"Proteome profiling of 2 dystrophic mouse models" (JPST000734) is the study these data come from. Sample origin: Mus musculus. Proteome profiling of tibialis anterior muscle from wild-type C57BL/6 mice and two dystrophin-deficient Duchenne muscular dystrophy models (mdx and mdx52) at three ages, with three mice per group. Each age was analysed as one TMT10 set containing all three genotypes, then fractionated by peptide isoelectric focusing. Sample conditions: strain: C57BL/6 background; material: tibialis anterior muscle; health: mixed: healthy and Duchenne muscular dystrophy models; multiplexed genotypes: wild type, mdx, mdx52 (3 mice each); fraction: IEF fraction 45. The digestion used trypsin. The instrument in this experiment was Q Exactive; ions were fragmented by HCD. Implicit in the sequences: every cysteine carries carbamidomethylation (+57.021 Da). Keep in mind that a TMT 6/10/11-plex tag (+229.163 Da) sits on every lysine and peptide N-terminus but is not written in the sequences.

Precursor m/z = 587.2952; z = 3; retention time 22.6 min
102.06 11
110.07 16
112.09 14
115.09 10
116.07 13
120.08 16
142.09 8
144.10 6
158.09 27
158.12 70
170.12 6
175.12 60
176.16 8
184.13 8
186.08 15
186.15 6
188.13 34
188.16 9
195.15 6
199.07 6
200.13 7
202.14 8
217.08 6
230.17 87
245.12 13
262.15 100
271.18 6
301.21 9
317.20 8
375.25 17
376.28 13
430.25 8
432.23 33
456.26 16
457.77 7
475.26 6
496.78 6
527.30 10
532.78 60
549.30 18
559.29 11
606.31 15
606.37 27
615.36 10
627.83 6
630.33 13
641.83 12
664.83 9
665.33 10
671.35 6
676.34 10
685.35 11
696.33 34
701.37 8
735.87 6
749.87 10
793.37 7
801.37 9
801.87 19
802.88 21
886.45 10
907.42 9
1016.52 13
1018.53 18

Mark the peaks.
102.06 imm. E | 112.09 imm. R-NH3 | 120.08 imm. F | 158.09 y1-NH3 | 175.12 y1 | 230.17 intact tag | 245.12 y2-NH3 | 262.15 y2 | 317.20 b1 | 432.23 b2 | 475.26 b4^2 | 532.78 b5^2 | 606.31 b6^2 | 641.83 b7^2 | 664.83 y9^2 | 665.33 y9^2 iso1 | 676.34 b8-H2O^2 | 685.35 b8^2 | 696.33 y6 | 749.87 b9^2

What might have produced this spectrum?
1) SDCKDFASESR (prob. 0.99)

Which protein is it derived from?
Heat shock protein 75 kDa, mitochondrial (Trap1, Q9CQN1), residues 261 to 271.

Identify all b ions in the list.
b1, b2, b4, b5, b6, b7, b8 and b9.